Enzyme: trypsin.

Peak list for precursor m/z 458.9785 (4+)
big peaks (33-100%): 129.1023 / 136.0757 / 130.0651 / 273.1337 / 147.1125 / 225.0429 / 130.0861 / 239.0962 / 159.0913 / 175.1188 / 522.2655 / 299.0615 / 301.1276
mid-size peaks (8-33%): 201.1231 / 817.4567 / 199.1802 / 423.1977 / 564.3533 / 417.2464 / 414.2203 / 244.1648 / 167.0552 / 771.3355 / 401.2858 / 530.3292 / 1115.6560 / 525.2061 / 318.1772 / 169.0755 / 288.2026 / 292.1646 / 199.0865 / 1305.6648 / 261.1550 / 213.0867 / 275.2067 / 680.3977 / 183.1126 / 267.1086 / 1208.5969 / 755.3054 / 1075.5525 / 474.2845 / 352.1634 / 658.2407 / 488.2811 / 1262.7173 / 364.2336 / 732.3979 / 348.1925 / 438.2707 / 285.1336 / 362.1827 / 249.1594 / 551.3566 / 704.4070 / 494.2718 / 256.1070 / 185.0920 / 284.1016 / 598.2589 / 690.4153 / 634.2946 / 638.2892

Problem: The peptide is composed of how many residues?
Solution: The peptide has 14 residues.

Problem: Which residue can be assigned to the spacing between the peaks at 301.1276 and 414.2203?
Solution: The two peaks differ by 113.0927; this matches leucine or isoleucine (L/I), residue mass 113.0841.

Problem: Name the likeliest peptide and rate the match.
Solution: NWLNPDEFHELYKK (secure, 99%)

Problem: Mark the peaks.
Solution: 129.10 (y1-H2O), 130.09 (y1-NH3), 136.08 (imm Y), 147.11 (y1), 159.09 (imm W), 273.13 (a2), 275.21 (y2), 284.10 (b2-NH3), 301.13 (b2), 414.22 (b3), 438.27 (y3), 551.36 (y4), 680.40 (y5), 771.34 (b12-NH3++), 817.46 (y6), 1075.55 (y8-H2O), 1208.60 (y9), 1305.66 (y10)

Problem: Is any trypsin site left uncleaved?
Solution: The missed-cleavage count is 1, with no cut after K13.